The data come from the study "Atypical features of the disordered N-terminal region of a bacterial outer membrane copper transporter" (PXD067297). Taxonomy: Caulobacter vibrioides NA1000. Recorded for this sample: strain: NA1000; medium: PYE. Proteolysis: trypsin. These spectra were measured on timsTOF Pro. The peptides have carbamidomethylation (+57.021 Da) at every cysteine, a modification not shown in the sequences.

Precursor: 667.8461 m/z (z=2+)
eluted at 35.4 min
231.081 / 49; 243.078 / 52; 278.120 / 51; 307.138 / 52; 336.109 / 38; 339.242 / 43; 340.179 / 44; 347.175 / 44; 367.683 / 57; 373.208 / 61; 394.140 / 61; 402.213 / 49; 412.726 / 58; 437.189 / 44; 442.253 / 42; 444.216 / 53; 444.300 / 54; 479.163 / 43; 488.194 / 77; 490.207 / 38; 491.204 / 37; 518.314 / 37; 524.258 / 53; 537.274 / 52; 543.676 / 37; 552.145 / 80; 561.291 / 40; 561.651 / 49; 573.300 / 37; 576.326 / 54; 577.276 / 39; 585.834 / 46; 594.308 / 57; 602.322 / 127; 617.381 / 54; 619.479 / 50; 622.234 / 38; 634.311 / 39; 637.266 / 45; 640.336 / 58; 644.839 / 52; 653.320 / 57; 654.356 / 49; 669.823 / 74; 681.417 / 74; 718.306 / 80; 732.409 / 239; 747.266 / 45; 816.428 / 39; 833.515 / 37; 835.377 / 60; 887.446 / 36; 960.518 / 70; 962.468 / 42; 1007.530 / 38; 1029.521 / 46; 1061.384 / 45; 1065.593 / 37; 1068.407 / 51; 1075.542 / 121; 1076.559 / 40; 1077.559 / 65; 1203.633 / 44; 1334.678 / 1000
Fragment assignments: 518.314 y4, 617.381 y5, 732.409 y6, 960.518 y8, 1075.542 y9, 1203.633 y10, 602.322 y10++, 718.306 b6, 1029.521 b9, 402.213 y3-NH3, 347.175 a3, 1334.678 p
Top hit: MKDDIDVVLMR
Certainty: confident
Next best: none close
Modifications: none | Monoisotopic mass: 1333.6734 Da | Precursor error: +3.2 ppm | Matched intensity: 43% | Backbone bonds with an ion: 7 of 10 | Order not shown by the fragments: D4-I5, V8-L9, M10-R11